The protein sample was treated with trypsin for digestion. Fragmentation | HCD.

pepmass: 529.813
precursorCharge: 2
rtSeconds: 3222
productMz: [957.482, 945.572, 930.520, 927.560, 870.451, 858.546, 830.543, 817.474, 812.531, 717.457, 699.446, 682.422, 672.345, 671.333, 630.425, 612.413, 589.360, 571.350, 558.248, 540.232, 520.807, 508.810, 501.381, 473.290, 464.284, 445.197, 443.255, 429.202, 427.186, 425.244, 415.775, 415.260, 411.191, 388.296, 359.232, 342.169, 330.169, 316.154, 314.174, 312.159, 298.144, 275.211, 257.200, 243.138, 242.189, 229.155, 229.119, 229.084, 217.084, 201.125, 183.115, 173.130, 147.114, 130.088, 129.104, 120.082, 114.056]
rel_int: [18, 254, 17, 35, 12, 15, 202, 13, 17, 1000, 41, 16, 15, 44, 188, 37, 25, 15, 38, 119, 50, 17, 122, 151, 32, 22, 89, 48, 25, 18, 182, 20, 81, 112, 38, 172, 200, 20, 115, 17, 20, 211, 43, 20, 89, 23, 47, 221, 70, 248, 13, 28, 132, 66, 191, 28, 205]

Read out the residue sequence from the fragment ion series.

Precursor record: m/z 529.813 | charge 2+ | neutral mass 1057.611 Da.

y series read C-terminus first; origin at water plus a proton (19.018):
y1 147.114: +128.096 = K
y2 275.211: +128.097 = K
y3 388.296: +113.085 = L/I
y4 501.381: +113.085 = L/I
y5 630.425: +129.044 = E
y6 717.457: +87.032 = S
y7 830.543: +113.086 = L/I
y8 945.572: +115.029 = D
Gap from the last y ion to MH+: 113.05 = A with the terminal +42.01

With a proton (1.007) as the starting point, the b ladder from the N-terminus reads:
b1 114.056: +113.049 = A with the terminal +42.01
b2 229.084: +115.028 = D
b3 342.169: +113.085 = L/I
b4 429.202: +87.033 = S
b5 558.248: +129.046 = E
b6 671.333: +113.085 = L/I
Spacing between the final b ion and MH+ minus water: 369.28 = residues not identified by this step

The peptide that matches is [+42.0106]-ADLSELLKK, with a calculated mass of 1057.602 Da. Telling L from I takes more than these masses.

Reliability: confident
Fragment annotation: 114.056 b1; 129.104 y1-H2O; 130.088 y1-NH3; 147.114 y1; 173.130 internal LS-CO; 183.115 internal LS-H2O; 201.125 internal LS; 217.084 internal SE; 229.084 b2; 229.119 internal DL; 242.189 internal LK; 243.138 internal EL; 257.200 y2-H2O; 275.211 y2; 298.144 internal DLS-H2O; 312.159 internal LSE-H2O; 314.174 a3; 316.154 internal DLS; 330.169 internal LSE; 342.169 b3; 359.232 y6++; 388.296 y3; 411.191 b4-H2O; 415.775 y7++; 429.202 b4; 443.255 internal LSEL; 445.197 internal DLSE; 464.284 y8-H2O++; 473.290 y8++; 501.381 y4; 520.807 p-H2O++; 540.232 b5-H2O; 558.248 b5; 612.413 y5-H2O; 630.425 y5; 671.333 b6; 699.446 y6-H2O; 717.457 y6; 812.531 y7-H2O; 830.543 y7; 927.560 y8-H2O; 945.572 y8